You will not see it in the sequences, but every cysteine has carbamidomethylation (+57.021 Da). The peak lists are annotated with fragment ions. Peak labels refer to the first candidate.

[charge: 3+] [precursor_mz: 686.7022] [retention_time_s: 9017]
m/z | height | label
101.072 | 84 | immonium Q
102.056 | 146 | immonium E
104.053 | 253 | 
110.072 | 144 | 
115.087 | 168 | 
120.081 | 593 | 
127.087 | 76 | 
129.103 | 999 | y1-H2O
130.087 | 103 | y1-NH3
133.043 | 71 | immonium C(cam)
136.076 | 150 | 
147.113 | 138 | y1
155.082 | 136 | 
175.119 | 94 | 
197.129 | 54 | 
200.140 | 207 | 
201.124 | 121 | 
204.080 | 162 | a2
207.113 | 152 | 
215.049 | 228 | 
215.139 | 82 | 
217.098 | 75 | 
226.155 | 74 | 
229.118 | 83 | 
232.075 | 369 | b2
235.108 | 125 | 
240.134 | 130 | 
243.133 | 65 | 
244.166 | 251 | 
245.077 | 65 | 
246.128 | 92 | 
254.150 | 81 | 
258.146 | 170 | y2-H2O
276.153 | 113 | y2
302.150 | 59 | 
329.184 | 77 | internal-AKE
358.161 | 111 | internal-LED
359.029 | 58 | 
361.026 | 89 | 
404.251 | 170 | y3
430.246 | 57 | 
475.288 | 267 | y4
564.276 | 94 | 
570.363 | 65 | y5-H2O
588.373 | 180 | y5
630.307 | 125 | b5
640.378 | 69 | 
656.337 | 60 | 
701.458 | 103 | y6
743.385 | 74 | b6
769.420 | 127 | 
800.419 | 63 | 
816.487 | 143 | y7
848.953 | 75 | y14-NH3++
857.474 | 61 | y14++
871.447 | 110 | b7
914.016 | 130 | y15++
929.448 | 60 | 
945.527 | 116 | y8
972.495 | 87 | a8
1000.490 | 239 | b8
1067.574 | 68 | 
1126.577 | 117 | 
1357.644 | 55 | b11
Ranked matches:
1. ACLERIQELEDLLAKEK | 99%
Formula: C88H152N24O30S | Order not shown by the fragments: A1-C2, E4-R5

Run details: The analysed material came from Homo sapiens. The protease used was trypsin. Fragmentation: HCD.